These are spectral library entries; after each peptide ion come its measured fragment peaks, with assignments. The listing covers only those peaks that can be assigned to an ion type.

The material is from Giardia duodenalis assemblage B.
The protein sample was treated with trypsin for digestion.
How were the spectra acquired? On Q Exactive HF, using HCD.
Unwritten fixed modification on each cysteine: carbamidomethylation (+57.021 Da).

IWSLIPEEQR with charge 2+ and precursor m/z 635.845
101.071;5.8 imm Q
159.092;12.8 imm W
175.119;15.1 y1
199.181;37.5 internal-LI-28
201.124;9.1 internal-SL
227.176;20.1 internal-LI
272.176;29.6 a2
300.171;23.7 b2
303.179;11.8 y2
314.207;6.9 internal-SLI
369.193;24.9 b3-18
387.204;16.9 b3
432.221;6.4 y3
472.292;6.8 a4
482.277;12.4 b4-18
500.286;5.9 b4
641.287;8.5 y5-17
658.316;100.0 y5
771.398;19.3 y6
884.482;12.3 y7
971.515;68.8 y8
Estimated confidence: very high, 99%

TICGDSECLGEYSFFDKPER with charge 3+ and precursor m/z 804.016
175.119;12.7 y1
187.071;19.7 internal-GE
187.144;100.0 a2
215.139;16.1 b2
333.084;12.4 internal-CGD
401.213;21.5 y3
529.308;27.9 y4
687.821;7.5 y11(2+)
791.407;12.6 y6
824.376;9.1 y13(2+)
938.463;8.4 y7
1018.429;13.6 y17(2+)
1025.512;13.1 y8
1188.566;15.6 y9
1374.627;25.8 y11
1487.727;7.4 y12
Estimated confidence: very high, 99%